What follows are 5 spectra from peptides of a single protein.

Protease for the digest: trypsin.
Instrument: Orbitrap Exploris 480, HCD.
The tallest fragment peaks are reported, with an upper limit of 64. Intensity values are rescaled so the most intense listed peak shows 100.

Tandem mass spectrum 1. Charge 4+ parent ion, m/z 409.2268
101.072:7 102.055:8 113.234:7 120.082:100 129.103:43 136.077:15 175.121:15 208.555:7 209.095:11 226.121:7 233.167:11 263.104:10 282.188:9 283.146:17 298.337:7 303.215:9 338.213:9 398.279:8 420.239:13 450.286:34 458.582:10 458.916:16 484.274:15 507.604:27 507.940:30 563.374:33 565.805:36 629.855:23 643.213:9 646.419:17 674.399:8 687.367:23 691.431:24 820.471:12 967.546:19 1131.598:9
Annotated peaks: 101.07: immonium Q, 102.06: immonium E, 120.08: immonium F, 136.08: immonium Y, 175.12: y1, 233.17: a2, 263.10: int(FD), 282.19: y4++, 303.22: y2, 420.24: y9+++, 450.29: y3, 458.58: y10+++, 458.92: y10+++ 13C, 484.27: y7++, 507.60: y11+++, 507.94: y11+++ 13C, 563.37: y4, 565.81: y8++, 629.86: y9++, 674.40: y5-NH3, 687.37: y10++, 691.43: y5, 820.47: y6, 967.55: y7
Best candidate: IFDKYFEQLFKR
Conf.: 99%

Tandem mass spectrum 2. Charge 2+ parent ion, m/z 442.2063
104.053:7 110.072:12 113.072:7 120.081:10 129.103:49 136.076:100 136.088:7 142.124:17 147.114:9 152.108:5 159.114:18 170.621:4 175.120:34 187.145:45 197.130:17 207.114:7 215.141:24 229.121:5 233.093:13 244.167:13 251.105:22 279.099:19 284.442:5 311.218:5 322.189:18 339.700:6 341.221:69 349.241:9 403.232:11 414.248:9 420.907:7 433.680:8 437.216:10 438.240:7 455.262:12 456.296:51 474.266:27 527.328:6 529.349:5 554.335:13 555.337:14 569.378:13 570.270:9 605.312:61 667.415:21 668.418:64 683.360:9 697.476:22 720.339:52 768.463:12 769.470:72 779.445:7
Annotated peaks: 104.05: immonium M, 136.08: immonium Y, 175.12: y1, 251.11: a2, 279.10: b2, 403.23: y3, 474.27: y4, 605.31: y5, 720.34: y6
Best candidate: YDMALDR
Conf.: 98%
Looks chimeric with: ITLVNPPK/2 at m/z 441.28, with 147.11: y1, 215.14: b2, 244.17: y2, 341.22: y3, 455.26: y4, 554.34: y5, 667.42: y6, 768.46: y7

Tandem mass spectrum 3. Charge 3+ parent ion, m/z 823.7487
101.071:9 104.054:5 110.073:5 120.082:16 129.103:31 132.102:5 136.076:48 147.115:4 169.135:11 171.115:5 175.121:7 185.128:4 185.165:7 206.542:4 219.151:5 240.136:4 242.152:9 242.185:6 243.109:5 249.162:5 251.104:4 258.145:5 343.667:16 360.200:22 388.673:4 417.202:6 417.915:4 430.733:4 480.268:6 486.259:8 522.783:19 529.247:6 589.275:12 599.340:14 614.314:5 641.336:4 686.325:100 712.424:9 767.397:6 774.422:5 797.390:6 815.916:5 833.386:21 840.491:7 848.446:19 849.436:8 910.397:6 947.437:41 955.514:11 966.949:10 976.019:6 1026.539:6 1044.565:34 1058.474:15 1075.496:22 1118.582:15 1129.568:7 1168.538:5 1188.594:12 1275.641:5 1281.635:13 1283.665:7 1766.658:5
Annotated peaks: 101.07: immonium Q, 120.08: immonium F, 136.08: immonium Y, 175.12: y1, 240.14: int(KE-H2O), 242.15: int(IQ), 242.19: b2, 243.11: int(QN), 258.15: int(KE), 343.67: y6++, 360.20: y3, 417.20: y7++, 486.26: b4, 529.25: y9-H2O++, 589.28: y5, 599.34: b5, 686.33: y6, 712.42: b6, 833.39: y7, 840.49: b7, 947.44: y8, 955.51: b8, 1058.47: y9-NH3, 1075.50: y9, 1118.58: b9, 1188.59: y10, 1281.64: b10
Best candidate: IKEDIIQDYYLQNFPNDGQR
Conf.: 99%

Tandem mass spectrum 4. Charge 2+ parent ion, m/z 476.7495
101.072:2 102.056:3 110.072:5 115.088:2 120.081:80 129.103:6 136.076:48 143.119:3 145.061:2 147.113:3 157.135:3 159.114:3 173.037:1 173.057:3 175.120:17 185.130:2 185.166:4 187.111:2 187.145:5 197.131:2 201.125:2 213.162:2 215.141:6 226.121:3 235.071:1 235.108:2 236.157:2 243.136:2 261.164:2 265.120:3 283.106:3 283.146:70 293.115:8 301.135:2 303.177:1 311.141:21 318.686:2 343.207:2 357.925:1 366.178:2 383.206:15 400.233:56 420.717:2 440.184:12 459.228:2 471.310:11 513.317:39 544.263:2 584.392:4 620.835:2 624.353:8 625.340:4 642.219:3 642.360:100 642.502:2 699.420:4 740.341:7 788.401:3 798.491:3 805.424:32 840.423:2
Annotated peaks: 101.07: immonium Q, 102.06: immonium E, 120.08: immonium F, 136.08: immonium Y, 175.12: y1, 215.14: int(EI-CO), 226.12: int(PQ), 243.14: int(EI), 265.12: int(YE-CO), 283.15: a2, 293.12: int(YE), 303.18: y2, 311.14: b2, 383.21: y3-NH3, 400.23: y3, 440.18: b3, 513.32: y4, 624.35: y5-H2O, 625.34: y5-NH3, 642.36: y5, 788.40: y6-NH3, 805.42: y6
Best candidate: FYEIPQR
Conf.: 99%

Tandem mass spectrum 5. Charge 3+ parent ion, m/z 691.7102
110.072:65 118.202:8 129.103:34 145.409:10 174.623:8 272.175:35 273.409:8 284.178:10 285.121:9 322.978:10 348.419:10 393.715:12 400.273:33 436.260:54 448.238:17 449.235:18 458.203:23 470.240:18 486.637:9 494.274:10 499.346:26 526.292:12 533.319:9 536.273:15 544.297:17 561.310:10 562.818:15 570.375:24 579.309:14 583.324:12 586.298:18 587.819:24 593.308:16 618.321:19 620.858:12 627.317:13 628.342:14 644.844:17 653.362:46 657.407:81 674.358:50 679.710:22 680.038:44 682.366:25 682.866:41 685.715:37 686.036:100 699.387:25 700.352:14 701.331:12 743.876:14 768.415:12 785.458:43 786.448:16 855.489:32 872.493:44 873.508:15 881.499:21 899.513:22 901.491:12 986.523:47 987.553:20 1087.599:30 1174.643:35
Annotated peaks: 272.18: y2, 393.72: b7++, 400.27: y3, 458.20: b4, 499.35: y4, 544.30: b10++, 570.38: y5, 579.31: y11-NH3++, 586.30: b5, 587.82: y11++, 644.84: b12++, 657.41: y6, 682.37: b6-NH3, 685.72: precursor-H2O+++, 686.04: precursor-NH3+++, 699.39: b6, 700.35: b13-NH3++, 743.88: b14-NH3++, 768.42: b7-H2O, 785.46: y7, 855.49: y8-NH3, 872.49: y8, 881.50: b8-H2O, 899.51: b8, 901.49: b17++, 986.52: b9, 1087.60: y10, 1174.64: y11
Best candidate: DRADKISISTNSQSAVKPR
Conf.: 99%

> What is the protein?
AIPR protein (C3Y92_08610, A0A4P6HK60, Solidesulfovibrio carbinolicus).

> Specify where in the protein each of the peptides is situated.
IKEDIIQDYYLQNFPNDGQR (5-24), YDMALDR (175-181), FYEIPQR (316-322), DRADKISISTNSQSAVKPR (323-341), IFDKYFEQLFKR (410-421).

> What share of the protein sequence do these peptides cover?
Residues covered: 65; residues in the protein: 585; coverage: 11%.